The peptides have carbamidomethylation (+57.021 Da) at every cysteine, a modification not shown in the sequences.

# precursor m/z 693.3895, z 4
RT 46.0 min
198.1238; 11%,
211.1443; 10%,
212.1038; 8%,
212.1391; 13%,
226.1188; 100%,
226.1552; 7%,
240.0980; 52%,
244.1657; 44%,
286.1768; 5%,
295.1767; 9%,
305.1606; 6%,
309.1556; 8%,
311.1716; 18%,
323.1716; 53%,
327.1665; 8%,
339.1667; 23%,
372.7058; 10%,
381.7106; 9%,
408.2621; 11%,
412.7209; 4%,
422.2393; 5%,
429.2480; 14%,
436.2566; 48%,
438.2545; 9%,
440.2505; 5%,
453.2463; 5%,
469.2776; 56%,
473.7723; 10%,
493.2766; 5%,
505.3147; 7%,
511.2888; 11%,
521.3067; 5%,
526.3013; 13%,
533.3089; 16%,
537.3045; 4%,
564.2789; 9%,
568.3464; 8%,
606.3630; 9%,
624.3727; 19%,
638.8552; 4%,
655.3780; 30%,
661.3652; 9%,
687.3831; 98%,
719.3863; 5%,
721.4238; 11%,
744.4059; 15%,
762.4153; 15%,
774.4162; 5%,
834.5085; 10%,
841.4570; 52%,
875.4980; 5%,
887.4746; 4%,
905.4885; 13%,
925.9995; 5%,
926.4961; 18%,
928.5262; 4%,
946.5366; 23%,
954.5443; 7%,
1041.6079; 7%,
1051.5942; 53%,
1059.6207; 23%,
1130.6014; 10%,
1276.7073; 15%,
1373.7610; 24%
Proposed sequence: [Gln->pyro-Glu]-QQVPQPIPQTLALPPQPLWSVPQPK
Conf.: almost certain, 99%
Molecular formula: C131H204N32O34; Theoretical neutral mass: 2769.5218 Da; Explained intensity: 75%; Bonds covered: 13 of 24; Protein: Beta-casein (CSN2, P05814); Protein positions: 151-175; Order not fixed by the main ion series: Q1-Q2, P4-Q5, P6-I7, P8-L13, P15-Q16, P22-Q23, P24-K25
Fragment annotation:
198.1238; 11% (int PQ-CO),
211.1443; 10% (int PI),
212.1038; 8% (a2),
212.1391; 13% (n/a),
226.1188; 100% (int PQ),
226.1552; 7% (y2-H2O),
240.0980; 52% (b2),
244.1657; 44% (y2),
286.1768; 5% (int TLA),
295.1767; 9% (n/a),
305.1606; 6% (n/a),
309.1556; 8% (int PQT-H2O),
311.1716; 18% (a3),
323.1716; 53% (int PQP),
327.1665; 8% (int PQT),
339.1667; 23% (b3),
372.7058; 10% (n/a),
381.7106; 9% (n/a),
408.2621; 11% (n/a),
412.7209; 4% (y7-NH3 2+),
422.2393; 5% (int VPQP),
429.2480; 14% (n/a),
436.2566; 48% (int PQPI),
438.2545; 9% (n/a),
440.2505; 5% (int IPQT),
453.2463; 5% (int QVPQ),
469.2776; 56% (y4),
473.7723; 10% (n/a),
493.2766; 5% (n/a),
505.3147; 7% (n/a),
511.2888; 11% (int PQTLA),
521.3067; 5% (n/a),
526.3013; 13% (y9 2+),
533.3089; 16% (int PQPIP),
537.3045; 4% (int PIPQT),
564.2789; 9% (b5),
568.3464; 8% (y5),
606.3630; 9% (n/a),
624.3727; 19% (int PQTLAL),
638.8552; 4% (y11 2+),
655.3780; 30% (y6),
661.3652; 9% (int PQPIPQ),
687.3831; 98% (y12 2+),
719.3863; 5% (int PPQPLW),
721.4238; 11% (n/a),
744.4059; 15% (n/a),
762.4153; 15% (n/a),
774.4162; 5% (b7),
834.5085; 10% (n/a),
841.4570; 52% (y7),
875.4980; 5% (n/a),
887.4746; 4% (n/a),
905.4885; 13% (n/a),
925.9995; 5% (n/a),
926.4961; 18% (n/a),
928.5262; 4% (n/a),
946.5366; 23% (n/a),
954.5443; 7% (y8),
1041.6079; 7% (n/a),
1051.5942; 53% (y9),
1059.6207; 23% (n/a),
1130.6014; 10% (n/a),
1276.7073; 15% (y11),
1373.7610; 24% (y12)

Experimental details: Organism: Homo sapiens. Recorded for this sample: material: breast milk. Fragmentation = HCD.